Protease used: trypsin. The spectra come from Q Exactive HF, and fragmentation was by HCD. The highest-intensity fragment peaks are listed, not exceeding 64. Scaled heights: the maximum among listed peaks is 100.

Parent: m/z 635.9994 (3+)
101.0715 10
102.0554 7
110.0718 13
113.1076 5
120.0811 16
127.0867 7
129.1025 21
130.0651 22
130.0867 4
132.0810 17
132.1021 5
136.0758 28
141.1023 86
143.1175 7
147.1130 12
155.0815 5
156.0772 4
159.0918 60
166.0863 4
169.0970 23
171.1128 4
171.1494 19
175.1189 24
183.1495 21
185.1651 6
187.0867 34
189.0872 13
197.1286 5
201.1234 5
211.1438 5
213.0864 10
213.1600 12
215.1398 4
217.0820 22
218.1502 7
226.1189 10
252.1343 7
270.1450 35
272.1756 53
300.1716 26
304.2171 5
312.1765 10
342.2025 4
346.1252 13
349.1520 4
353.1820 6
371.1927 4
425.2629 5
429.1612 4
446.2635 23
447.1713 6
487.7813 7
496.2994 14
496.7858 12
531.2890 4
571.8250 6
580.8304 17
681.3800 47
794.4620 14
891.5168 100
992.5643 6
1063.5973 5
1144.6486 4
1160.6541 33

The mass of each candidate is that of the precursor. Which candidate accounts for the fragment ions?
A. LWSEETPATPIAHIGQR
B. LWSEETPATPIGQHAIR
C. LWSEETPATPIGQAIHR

Answer C: LWSEETPATPIGQAIHR.

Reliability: secure, 99%
Annotated peaks:
y1: 175.1189
y2: 312.1765
y3: 425.2629
y4: 496.2994
y6: 681.3800
y7: 794.4620
y8: 891.5168
y8++: 446.2635
y9: 992.5643
y9++: 496.7858
y10: 1063.5973
y11: 1160.6541
y11++: 580.8304
b2: 300.1716
y9-H2O++: 487.7813
y11-H2O++: 571.8250
a2: 272.1756
int. PA-CO: 141.1023
int. IG-CO: 143.1175
int. PA: 169.0970
int. IG: 171.1128
int. PI-CO: 183.1495
int. SE-CO: 189.0872
int. PI: 211.1438
int. SE: 217.0820
int. TPA-H2O: 252.1343
int. TPA: 270.1450
int. SEE: 346.1252
int. TPAT: 371.1927
int. SEET: 447.1713
immonium Q: 101.0715
immonium E: 102.0554
immonium H: 110.0718
immonium W: 159.0918